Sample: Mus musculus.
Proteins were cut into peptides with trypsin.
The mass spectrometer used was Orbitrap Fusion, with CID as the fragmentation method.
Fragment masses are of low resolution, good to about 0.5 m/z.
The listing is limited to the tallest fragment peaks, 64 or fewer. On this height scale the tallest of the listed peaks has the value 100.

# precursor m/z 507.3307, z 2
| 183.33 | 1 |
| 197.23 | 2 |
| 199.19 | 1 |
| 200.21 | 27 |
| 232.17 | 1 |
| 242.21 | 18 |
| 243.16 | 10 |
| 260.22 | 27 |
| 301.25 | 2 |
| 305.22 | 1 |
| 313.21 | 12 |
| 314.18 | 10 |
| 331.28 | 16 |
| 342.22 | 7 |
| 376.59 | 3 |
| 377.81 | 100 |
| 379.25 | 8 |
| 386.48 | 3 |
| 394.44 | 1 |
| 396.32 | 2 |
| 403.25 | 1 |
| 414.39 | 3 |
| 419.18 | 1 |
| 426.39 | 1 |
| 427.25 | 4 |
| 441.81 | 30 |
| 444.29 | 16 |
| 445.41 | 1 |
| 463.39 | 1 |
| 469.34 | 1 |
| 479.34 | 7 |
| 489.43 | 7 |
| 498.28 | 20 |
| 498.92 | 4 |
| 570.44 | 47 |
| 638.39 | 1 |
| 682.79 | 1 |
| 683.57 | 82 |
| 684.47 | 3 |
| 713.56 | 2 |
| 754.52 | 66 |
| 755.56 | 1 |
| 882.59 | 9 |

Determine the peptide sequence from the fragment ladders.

From precursor m/z 507.3307 and charge 2+, the neutral mass comes to 1012.647 Da.

The y-ion series, read from the C-terminus, with a start of 19.018 (water plus a proton):
y2 260.22: +241.20 = a gap that could be L/I + Q
y3 331.28: +71.06 = A
y4 444.29: +113.01 = L/I
Delta (MH+ - last y): 569.36 = a stretch that the mass alone does not identify

b fragments, read from the N-terminus, starting with one proton (1.007):
b1 301.25: +300.24 = A with the terminal +229.16
b2 414.39: +113.14 = L/I
b 570.44: +156.05 = a gap that could be R, or G + V
b 683.57: +113.13 = L/I
b 754.52: +70.95 = A
b 882.59: +128.07 = Q
MH+ less water exceeds the last b ion by 113.05, corresponding to L/I

Together the steps give (+229.16)-AL(156.05 Da)LAQL, with each open stretch written as its mass. L is written for L/I.

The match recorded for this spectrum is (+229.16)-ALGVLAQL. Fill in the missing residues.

GV accounts for the 156.05 gap (calc. 156.090).
Total: 1012.648 Da calculated, 1012.647 Da from the precursor.

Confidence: near certain, 99%
Peak assignments: 683.57 b5, 754.52 b6, 570.44 b4, 260.22 y2, 498.28 p-H2O²⁺, 242.21 y2-H2O, 331.28 y3, 444.29 y4, 313.21 y3-H2O, 882.59 b7, 427.25 y4-NH3, 684.47 b5+i, 414.39 b2, 386.48 a2, 301.25 b1, 755.56 b6+i, 445.41 y4+i